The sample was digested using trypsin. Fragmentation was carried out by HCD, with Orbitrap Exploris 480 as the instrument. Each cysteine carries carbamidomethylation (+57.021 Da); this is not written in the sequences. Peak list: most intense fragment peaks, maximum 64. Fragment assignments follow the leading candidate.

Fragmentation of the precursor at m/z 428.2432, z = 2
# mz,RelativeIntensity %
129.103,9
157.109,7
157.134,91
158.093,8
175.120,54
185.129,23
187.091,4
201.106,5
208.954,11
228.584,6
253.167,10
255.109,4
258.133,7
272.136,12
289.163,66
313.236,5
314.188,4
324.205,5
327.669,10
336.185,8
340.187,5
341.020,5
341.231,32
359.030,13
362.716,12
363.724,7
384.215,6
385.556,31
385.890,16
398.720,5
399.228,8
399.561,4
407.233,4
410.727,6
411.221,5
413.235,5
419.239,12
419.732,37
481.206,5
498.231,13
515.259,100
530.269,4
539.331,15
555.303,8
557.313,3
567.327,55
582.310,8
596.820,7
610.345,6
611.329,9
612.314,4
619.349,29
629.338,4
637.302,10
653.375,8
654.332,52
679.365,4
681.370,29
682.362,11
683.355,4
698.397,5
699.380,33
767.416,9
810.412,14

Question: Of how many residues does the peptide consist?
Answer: It contains 7 residues.

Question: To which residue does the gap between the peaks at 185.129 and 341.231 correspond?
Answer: The two peaks differ by 156.102; this matches arginine (R), residue mass 156.101.

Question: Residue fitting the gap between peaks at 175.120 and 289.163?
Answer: Observed 114.043, residue mass 114.043, matched to asparagine (N).

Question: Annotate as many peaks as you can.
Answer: 175.120 is y1 | 289.163 is y2 | 515.259 is y4 | 258.133 is y4^2 | 336.185 is y5^2 | 185.129 is b2 | 341.231 is b3 | 567.327 is b5 | 681.370 is b6 | 157.109 is y1-H2O | 158.093 is y1-NH3 | 272.136 is y2-NH3 | 498.231 is y4-NH3 | 654.332 is y5-NH3 | 327.669 is y5-NH3^2 | 767.416 is y6-NH3 | 384.215 is y6-NH3^2 | 324.205 is b3-NH3 | 157.134 is a2 | 313.236 is a3 | 539.331 is a5 | 653.375 is a6 | 419.239 is parent-H2O^2 | 419.732 is parent-NH3^2

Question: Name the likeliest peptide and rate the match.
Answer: AIRPENR
Est. probability: 85%
Next best: another sequence or form (15%)